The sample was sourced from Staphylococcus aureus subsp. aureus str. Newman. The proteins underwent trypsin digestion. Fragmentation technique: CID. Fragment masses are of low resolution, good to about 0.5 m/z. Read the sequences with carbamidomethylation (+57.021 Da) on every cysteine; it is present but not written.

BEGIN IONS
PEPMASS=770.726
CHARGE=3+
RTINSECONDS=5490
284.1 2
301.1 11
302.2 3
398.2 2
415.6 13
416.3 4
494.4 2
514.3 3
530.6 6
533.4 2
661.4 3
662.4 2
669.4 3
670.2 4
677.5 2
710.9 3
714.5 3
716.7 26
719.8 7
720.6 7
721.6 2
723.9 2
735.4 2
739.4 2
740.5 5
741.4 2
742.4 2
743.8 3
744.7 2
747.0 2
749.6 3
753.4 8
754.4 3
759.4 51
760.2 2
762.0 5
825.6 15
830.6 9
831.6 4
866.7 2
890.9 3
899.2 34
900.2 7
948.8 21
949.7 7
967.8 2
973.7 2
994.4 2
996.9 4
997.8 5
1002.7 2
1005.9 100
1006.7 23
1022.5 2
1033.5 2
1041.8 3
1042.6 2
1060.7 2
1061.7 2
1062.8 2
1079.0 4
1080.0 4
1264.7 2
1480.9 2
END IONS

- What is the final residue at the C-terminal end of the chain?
  Lysine (K).

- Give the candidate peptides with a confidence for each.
  YHNVFGIAAYDNDPLR[Label:13C(6)15N(4)]EGIK[Label:13C(6)15N(2)]
Estimated confidence: 99%
Could also be: n/a

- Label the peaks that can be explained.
  301.1: b2; 514.3: b4; 530.6: y9²⁺; 661.4: b5; 669.4: y11²⁺; 716.7: y19³⁺; 740.5: y13²⁺; 825.6: y15²⁺; 830.6: y7; 899.2: y16²⁺; 948.8: y17²⁺; 1005.9: y18²⁺; 1041.8: y9-H2O; 1042.6: y9-H2O isotope